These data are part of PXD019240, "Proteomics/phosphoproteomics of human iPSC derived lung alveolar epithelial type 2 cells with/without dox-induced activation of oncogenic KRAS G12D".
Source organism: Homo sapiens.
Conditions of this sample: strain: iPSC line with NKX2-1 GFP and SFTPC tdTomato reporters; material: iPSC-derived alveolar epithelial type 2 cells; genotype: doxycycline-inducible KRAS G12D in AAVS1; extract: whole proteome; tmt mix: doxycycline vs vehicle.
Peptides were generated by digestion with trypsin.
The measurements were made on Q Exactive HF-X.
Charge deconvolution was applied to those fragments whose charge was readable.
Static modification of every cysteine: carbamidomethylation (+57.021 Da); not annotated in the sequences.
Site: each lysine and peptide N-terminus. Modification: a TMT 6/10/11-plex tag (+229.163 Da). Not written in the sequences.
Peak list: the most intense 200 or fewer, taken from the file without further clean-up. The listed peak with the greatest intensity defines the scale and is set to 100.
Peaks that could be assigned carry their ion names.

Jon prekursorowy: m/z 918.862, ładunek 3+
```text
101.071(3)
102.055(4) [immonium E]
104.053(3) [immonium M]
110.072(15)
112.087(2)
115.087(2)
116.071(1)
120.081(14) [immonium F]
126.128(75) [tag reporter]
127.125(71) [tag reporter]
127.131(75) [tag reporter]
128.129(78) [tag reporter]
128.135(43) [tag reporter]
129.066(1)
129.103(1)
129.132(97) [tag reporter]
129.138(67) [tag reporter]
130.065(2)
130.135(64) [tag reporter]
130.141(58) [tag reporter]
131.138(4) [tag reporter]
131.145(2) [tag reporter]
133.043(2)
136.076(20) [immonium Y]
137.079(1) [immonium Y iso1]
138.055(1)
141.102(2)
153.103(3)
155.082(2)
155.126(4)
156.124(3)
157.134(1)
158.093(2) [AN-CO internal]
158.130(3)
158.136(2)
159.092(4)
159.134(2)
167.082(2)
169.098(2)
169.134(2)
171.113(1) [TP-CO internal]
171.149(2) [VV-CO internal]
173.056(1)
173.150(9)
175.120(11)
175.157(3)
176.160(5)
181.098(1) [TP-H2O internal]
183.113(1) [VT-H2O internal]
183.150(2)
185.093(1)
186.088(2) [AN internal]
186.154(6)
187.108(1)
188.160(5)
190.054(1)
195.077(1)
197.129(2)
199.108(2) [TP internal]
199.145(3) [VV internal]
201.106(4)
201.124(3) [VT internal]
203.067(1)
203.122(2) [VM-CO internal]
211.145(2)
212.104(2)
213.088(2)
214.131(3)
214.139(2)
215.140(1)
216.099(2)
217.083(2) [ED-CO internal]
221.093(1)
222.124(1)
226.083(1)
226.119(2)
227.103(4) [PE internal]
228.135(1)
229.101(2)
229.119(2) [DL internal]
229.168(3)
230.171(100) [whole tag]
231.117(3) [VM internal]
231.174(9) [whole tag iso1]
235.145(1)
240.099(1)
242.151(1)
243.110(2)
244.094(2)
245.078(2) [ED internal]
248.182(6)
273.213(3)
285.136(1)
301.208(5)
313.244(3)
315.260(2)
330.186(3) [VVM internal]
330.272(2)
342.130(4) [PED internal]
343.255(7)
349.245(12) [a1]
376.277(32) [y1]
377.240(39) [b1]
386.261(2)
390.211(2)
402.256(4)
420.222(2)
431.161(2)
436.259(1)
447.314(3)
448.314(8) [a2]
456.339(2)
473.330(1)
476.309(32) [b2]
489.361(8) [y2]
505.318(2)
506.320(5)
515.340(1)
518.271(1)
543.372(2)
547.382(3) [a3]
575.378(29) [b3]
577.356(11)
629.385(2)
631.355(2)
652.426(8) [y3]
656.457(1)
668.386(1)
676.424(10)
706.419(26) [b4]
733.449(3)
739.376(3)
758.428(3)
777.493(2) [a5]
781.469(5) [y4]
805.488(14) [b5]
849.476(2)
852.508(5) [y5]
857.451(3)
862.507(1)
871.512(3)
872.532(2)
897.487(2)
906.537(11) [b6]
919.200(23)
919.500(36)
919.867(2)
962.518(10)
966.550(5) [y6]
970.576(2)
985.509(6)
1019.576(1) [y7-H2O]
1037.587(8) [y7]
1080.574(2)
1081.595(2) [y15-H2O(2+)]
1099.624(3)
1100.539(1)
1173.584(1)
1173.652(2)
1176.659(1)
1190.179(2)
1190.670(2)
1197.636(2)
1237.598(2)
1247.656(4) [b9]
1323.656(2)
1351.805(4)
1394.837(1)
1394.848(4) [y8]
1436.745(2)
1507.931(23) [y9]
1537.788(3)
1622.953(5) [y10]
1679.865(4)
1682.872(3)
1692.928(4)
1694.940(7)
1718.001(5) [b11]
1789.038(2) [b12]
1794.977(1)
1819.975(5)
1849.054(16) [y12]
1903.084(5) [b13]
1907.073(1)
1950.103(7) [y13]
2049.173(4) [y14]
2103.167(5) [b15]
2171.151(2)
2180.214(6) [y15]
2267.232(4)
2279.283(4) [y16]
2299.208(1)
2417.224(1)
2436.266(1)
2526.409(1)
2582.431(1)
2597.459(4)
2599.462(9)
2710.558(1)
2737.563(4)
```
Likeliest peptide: FVVMVTPEDLKANAEYIK
ID confidence: 99%
Modified residues: only the fixed ones
Theoretical neutral mass: 2753.5646 Da
Explained intensity: 73%
Bond coverage: 16 of 17
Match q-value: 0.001
Neutral mass: 2753.564 Da